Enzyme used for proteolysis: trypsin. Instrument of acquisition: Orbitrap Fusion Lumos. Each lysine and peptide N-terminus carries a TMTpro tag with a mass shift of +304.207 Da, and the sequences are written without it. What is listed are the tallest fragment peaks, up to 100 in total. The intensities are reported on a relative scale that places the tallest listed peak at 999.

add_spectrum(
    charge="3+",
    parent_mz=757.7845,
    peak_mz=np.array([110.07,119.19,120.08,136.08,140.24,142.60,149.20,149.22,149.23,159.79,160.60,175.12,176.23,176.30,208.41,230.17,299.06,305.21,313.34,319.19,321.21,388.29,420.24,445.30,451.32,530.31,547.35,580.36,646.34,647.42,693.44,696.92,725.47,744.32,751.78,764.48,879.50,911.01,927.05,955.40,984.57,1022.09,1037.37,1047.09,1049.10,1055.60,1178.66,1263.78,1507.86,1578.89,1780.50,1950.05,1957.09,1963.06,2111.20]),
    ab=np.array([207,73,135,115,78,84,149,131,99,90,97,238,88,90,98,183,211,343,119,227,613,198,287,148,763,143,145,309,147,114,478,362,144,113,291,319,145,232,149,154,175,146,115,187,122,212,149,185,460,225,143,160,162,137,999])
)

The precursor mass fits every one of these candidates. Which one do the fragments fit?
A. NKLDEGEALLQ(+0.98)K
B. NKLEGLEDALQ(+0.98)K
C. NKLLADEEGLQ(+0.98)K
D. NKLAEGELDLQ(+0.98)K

B

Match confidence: very strong, 99%
Interpreted peaks:
ion	m/z
intact tag	305.21
y1	451.32
b4(2+)	547.35
y2	580.36
y3	693.44
b7(2+)	696.92
precursor-H2O(3+)	751.78
y4	764.48
y5	879.50
b11(2+)	911.01
y11(2+)	927.05
y8	1178.66
b6	1263.78
b8	1507.86
b9	1578.89